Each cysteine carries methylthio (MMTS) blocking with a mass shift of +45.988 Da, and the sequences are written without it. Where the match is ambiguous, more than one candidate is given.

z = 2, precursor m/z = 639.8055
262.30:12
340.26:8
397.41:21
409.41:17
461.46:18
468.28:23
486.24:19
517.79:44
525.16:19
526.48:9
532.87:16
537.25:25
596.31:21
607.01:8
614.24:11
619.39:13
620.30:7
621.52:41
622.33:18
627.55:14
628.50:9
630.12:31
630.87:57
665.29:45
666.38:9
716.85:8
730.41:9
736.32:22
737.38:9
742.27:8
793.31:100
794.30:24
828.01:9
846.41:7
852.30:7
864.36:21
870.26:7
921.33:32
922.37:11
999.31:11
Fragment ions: y4+ = 537.25 | y5+ +Q = 665.29 | y6+ +A = 736.32 | y7+ +G = 793.31 | y7++ = 397.41 | y8+ +A = 864.36 | y9+ +G = 921.33 | y9++ = 461.46 | y10++ +L = 517.79 | b5+ = 486.24 | b7+ +GA = 614.24 | b8+ +Q = 742.27 | b9+ +Q = 870.26 | y8-H2O+ = 846.41 | b3-H2O+ = 340.26 | b5-H2O+ = 468.28 | b6-H2O+ = 525.16 | b7-H2O+ = 596.31 | b9-H2O+ = 852.30 | p-H2O++ = 630.87 | y5+ isotope = 666.38 | y6+ isotope = 737.38 | y7+ isotope = 794.30 | y9+ isotope = 922.37
Call: EDLGAGAQQFSR
ID confidence: near certain
Close rivals: none
PTMs: none
Precursor mass error: -2.8 ppm
Explained intensity: 71%
Bond coverage: 8 of 11
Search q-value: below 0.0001
From protein: Trimeric intracellular cation channel type B (BEMITA_LOCUS12837, A0A9P0ANI0)
Taxon: Bemisia tabaci
Precursor neutral mass: 1277.596 Da

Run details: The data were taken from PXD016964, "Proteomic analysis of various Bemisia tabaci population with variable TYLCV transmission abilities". The sample was sourced from Bemisia tabaci. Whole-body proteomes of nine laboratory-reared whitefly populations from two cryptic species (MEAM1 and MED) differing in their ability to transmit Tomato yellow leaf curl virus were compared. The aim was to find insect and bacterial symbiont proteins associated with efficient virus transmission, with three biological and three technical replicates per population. The digest was prepared with trypsin. For these measurements the instrument was LTQ Orbitrap Velos. The fragment scans are low resolution (about ±0.5 m/z).